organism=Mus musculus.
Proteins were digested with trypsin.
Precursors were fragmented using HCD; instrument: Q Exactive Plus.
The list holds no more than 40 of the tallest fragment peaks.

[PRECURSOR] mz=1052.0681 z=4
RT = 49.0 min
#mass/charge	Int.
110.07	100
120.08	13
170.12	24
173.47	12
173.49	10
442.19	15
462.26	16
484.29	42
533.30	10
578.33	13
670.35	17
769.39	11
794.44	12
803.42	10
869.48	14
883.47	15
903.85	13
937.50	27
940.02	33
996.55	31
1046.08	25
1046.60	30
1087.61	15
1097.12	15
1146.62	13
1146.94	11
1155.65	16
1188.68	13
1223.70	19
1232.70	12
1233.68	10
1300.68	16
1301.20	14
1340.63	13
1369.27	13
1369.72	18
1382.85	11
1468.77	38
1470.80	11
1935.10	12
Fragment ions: [(462.26, "y4"), (533.30, "y5 +A"), (670.35, "y6 +H"), (937.50, "y9 +PAV"), (1300.68, "y12 +DFT"), (1468.77, "y14 +PA"), (484.29, "b4"), (794.44, "b7 +PVN"), (1155.65, "b9 +FK[hydroxyisobutyryl]"), (578.33, "b9^2"), (883.47, "b14^2"), (940.02, "b15^2 +L"), (996.55, "b16^2 +L"), (1046.08, "b17^2 +V"), (1188.68, "b20^2 +TLA"), (1369.27, "b23^2 +SHH"), (1087.61, "b18-H2O^2"), (1223.70, "b21-NH3^2"), (110.07, "imm H"), (120.08, "imm F")]
Possible sequences:
#1 LRVDPVNFK[hydroxyisobutyryl]LLSHC[Carbamidomethyl]LLVTLASHHPADFTPAVHASLDK [35%]
#2 something else [65%]